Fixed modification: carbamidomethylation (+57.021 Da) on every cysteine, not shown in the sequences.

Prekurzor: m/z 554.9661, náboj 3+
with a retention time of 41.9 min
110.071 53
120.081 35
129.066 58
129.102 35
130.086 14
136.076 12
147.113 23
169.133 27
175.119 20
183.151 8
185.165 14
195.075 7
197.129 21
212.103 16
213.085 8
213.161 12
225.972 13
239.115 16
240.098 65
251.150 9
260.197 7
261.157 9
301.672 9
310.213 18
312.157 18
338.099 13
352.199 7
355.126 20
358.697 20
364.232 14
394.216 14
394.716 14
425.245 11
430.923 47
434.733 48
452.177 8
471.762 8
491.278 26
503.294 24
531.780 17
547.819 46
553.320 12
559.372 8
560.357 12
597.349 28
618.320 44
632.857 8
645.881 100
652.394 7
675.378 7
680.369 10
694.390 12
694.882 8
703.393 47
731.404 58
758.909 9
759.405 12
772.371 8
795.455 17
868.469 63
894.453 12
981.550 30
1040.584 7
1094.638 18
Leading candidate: EQDPVLLHIDTAGVR 0.99
Elemental formula: C72H119N21O24
Monoisotopic mass: 1661.8737 Da
Error: +1.7 ppm
Intensity explained: 71%
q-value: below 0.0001
Neutral mass: 1661.876 Da
Residues whose order the peaks leave open: E1-Q2, T11-V14
Fragment assignments:
- 175.119: y1
- 503.294: y5
- 618.320: y6
- 731.404: y7
- 868.469: y8
- 434.733: y8 2+
- 981.550: y9
- 491.278: y9 2+
- 1094.638: y10
- 547.819: y10 2+
- 597.349: y11 2+
- 645.881: y12 2+
- 430.923: y12 3+
- 703.393: y13 2+
- 694.390: y13-H2O 2+
- 694.882: y13-NH3 2+
- 758.909: y14-NH3 2+
- 240.098: b2-H2O
- 355.126: b3-H2O
- 452.177: b4-H2O
- 129.066: int AG
- 169.133: int PV-CO
- 185.165: int VL-CO
- 197.129: int PV
- 213.085: int DP
- 213.161: int VL
- 251.150: int LH
- 310.213: int PVL
- 312.157: int DPV
- 364.232: int LLH
- 560.357: int PVLLH
- 110.071: immonium H
- 759.405: y14-NH3 2+ isotope

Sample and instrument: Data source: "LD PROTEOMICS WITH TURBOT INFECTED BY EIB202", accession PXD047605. The sample comes from Scophthalmus maximus. Sample conditions: material: liver lipid droplets; time: 48 hours post-injection; treatment: PBS injection (control). The sample was digested using trypsin. The peptide ions were fragmented by HCD; the mass spectrometer was Q Exactive HF.